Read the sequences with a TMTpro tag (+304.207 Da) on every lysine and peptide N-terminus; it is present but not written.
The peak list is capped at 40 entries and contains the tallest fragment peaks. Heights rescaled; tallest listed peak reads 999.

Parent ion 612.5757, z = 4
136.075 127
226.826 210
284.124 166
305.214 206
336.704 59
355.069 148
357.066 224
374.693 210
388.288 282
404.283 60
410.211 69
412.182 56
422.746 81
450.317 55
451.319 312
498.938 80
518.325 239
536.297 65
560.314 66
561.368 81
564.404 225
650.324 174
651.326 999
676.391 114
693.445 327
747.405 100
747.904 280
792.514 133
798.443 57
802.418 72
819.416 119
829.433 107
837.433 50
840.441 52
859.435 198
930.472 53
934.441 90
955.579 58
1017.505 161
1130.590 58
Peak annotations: 560.314: y5, 802.418: y8 +GGQ, 859.435: y9 +G, 930.472: y10 +A, 1017.505: y11 +S, 1130.590: y12 +I, 404.283: b1 +V, 518.325: b2 +N, 798.443: b6-H2O, 305.214: cleaved tag
Leading candidate: VNPGGSVSDTVISAGGGQSLQGR (probable)
Modified residues: only the fixed ones | Mass error: +0.0 ppm | Bonds covered: 8 of 22 | Observed mass: 2446.274 Da
Probably mixed in: SSGDPADQKYVELK/4 at m/z 613.10, with 451.319: y1, 536.297: b3, 564.404: y2, 651.326: b4, 693.445: y3, 792.514: y4, 819.416: b6, 934.441: b7, 955.579: y5

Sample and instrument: Digested with trypsin. The peptides were measured on Orbitrap Fusion Lumos.